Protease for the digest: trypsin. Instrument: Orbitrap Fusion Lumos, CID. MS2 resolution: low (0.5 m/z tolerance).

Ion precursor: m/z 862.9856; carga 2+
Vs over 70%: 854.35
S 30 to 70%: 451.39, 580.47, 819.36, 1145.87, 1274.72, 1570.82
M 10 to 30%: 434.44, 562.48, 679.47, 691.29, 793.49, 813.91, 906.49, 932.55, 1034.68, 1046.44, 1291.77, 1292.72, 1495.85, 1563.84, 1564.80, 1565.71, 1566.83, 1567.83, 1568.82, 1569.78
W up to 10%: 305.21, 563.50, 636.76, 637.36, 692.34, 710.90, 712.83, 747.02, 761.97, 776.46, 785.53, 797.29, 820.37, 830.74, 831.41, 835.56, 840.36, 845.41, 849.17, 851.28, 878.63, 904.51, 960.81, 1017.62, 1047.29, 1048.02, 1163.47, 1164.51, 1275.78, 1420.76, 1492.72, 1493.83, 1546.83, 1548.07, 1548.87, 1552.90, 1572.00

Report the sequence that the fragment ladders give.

The precursor's neutral mass is 1723.957 Da, given m/z 862.9856 and charge 2+.

Reading the y ions from the C-terminus, with water plus a proton (19.018) as the start:
y1 451.39: +432.37 = K(+304.21)
y2 580.47: +129.08 = E
y3 679.47: +99.00 = V
y4 793.49: +114.02 = N
y5 906.49: +113.00 = L/I
y6 1034.68: +128.19 = Q
y7 1163.47: +128.79 = E
y8 1291.77: +128.30 = Q
MH+ minus the last y ion: 433.19 = E with the terminal +304.21

Reading the b ions from the N-terminus, with a proton (1.007) as the start:
b2 562.48: +561.47 = possibly A + W, or C(+57.02) + P, or E + Q, or R + T, after taking off the terminal +304.21 (order not shown)
b3 691.29: +128.81 = E
b4 819.36: +128.07 = Q
b5 932.55: +113.19 = L/I
b6 1046.44: +113.89 = N
b7 1145.87: +99.43 = V
b8 1274.72: +128.85 = E
MH+ minus water minus the last b ion: 432.23 = K(+304.21)

It matches [TMTpro]-EQEQLNVEK[TMTpro], which is 1723.960 Da by calculation. The ladders do not distinguish L from I.

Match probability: 0.99
Annotation:
b1 or y1-NH3: 434.44
y1: 451.39
b2: 562.48
y2: 580.47
y3: 679.47
b3: 691.29
b3 isotope: 692.34
y4-NH3: 776.46
y4: 793.49
b4: 819.36
b4 isotope: 820.37
prec-H2O++: 854.35
a5: 904.51
y5: 906.49
b5: 932.55
y6-NH3: 1017.62
y6: 1034.68
b6: 1046.44
b6 isotope: 1047.29
b7: 1145.87
y7: 1163.47
y7 isotope: 1164.51
b8: 1274.72
b8 isotope: 1275.78
y8: 1291.77
y8 isotope: 1292.72